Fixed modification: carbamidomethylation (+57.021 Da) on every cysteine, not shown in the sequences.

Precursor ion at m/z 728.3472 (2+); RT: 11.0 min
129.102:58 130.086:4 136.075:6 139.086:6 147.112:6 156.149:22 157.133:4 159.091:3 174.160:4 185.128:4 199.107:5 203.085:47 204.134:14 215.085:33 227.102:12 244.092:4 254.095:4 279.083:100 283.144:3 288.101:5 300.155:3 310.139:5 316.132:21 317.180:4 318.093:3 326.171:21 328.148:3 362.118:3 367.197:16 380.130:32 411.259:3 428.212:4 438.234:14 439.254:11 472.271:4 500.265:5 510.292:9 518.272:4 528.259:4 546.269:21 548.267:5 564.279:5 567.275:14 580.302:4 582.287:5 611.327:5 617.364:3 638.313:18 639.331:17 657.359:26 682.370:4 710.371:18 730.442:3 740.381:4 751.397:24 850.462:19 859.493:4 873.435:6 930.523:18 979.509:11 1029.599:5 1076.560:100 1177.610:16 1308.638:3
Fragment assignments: 147.112 is y1; 204.134 is y2; 367.197 is y3; 438.234 is y4; 567.275 is y5; 638.313 is y6; 751.397 is y7; 850.462 is y8; 979.509 is y9; 1076.560 is y10; 1177.610 is y11; 1308.638 is y12; 279.083 is b2; 380.130 is b3; 129.102 is y1-H2O; 130.086 is y1-NH3; 580.302 is y11-H2O^2+; 215.085 is b2-CH4SO; 316.132 is b3-CH4SO; 362.118 is b3-H2O; 157.133 is int LA-CO; 185.128 is int LA; 199.107 is int TP; 227.102 is int PE; 310.139 is int TPE-H2O; 326.171 is int PEV; 328.148 is int TPE; 439.254 is int PEVL; 510.292 is int PEVLA; 639.331 is int PEVLAE; 136.075 is immonium Y
Putative peptide: M[+15.9949]MTPEVLAEAYGK (likely); MM[+15.9949]TPEVLAEAYGK (unlikely)
Positional isomers that this scan does not fully resolve.
Precursor neutral mass: 1454.680 Da

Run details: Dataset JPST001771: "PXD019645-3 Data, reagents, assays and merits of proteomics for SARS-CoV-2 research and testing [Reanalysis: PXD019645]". Sample details: material: cells. Digestion protease: trypsin. Recorded on Orbitrap Fusion Lumos.